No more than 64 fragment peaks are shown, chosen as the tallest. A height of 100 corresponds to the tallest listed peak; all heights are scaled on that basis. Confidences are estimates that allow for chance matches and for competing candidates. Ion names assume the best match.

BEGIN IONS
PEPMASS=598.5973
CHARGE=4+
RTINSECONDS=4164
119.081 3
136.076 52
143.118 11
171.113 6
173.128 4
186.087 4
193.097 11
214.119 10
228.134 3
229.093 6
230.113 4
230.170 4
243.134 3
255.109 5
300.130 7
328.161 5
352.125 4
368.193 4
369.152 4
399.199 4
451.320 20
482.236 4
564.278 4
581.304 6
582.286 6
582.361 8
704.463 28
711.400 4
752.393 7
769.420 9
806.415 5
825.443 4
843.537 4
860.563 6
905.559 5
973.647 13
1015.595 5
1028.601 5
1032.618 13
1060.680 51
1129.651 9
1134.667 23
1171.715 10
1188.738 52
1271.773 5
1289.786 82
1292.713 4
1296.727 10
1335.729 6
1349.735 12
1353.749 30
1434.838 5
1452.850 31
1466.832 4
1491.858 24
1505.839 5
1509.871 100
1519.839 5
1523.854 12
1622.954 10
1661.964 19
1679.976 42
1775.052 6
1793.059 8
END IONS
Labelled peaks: 136.076: imm Y, 143.118: int(IG-CO), 171.113: int(IG), 186.087: int(NA), 214.119: b2, 228.134: int(GLG), 229.093: int(NN), 230.113: int(TQ), 300.130: int(NNA), 328.161: b3, 399.199: b4, 451.320: y1, 581.304: b6-H2O, 582.286: b6-NH3, 704.463: y4, 752.393: b8-NH3, 769.420: b8, 843.537: y5-NH3, 860.563: y5, 973.647: y6, 1032.618: y17++, 1060.680: y7, 1171.715: y8-NH3, 1188.738: y8, 1271.773: y9-H2O, 1289.786: y9, 1434.838: y10-H2O, 1452.850: y10, 1491.858: y11-H2O, 1509.871: y11, 1622.954: y12, 1661.964: y13-H2O, 1679.976: y13, 1775.052: y14-H2O, 1793.059: y14
Best match: VNNASLIGLGYTQSLRPGVK(tmtpro)
Estimated probability: 99%
Molecular formula: C100[13C]7H180N28[15N]2O31
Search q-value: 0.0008
Protein: Non-selective voltage-gated ion channel VDAC3 (Vdac3, Q9R1Z0)
Location: 237-256
Organism: Rattus norvegicus
Residues whose order the peaks leave open: V1-N2, S5-L6, P17-V19

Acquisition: The sample was taken from Rattus norvegicus. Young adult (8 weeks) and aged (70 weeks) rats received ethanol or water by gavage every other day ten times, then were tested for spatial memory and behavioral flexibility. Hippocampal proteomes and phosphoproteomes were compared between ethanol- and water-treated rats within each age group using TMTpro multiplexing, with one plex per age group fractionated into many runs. Conditions of this sample: material: hippocampus; time: young adult (8 weeks old at start); tmt mix: ethanol gavage and water gavage rats; fraction: 11. The sample was digested using trypsin. Instrument for these spectra: Q Exactive HF.